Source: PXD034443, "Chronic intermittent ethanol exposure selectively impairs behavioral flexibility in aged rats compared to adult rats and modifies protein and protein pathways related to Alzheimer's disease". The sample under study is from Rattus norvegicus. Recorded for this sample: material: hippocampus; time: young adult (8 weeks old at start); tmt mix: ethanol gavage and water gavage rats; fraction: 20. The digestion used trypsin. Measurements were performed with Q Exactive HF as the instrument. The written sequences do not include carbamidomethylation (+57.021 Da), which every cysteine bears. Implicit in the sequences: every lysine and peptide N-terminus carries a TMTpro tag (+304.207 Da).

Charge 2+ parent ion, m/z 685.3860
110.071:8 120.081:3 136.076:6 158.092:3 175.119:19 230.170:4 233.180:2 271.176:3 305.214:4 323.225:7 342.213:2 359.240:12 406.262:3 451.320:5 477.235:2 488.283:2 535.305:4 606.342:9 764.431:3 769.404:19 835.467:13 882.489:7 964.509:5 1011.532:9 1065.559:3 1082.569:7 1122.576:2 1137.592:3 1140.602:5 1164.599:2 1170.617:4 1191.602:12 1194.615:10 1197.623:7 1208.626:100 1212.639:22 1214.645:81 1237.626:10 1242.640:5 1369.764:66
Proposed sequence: TEAYLEAIR
Estimated probability: 99%
Modifications: only the fixed ones; Elemental formula: C55[13C]7H101N13[15N]2O19; Theoretical neutral mass: 1368.7574 Da; Bonds covered: 8 of 8; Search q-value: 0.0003; Protein: Secretogranin-3 (Scg3, P47868); Species: Rattus norvegicus; Order not fixed by the main ion series: none
Matched peaks: 175.12 [y1] | 359.24 [y3] | 488.28 [y4] | 764.43 [y6] | 835.47 [y7] | 964.51 [y8] | 406.26 [b1] | 535.31 [b2] | 606.34 [b3] | 769.40 [b4] | 882.49 [b5] | 1011.53 [b6] | 1082.57 [b7] | 158.09 [y1-NH3] | 271.18 [y2-NH3] | 342.21 [y3-NH3] | 1369.76 [precursor] | 477.24 [internal EAYL] | 136.08 [imm(Y)] | 305.21 [cleaved tag]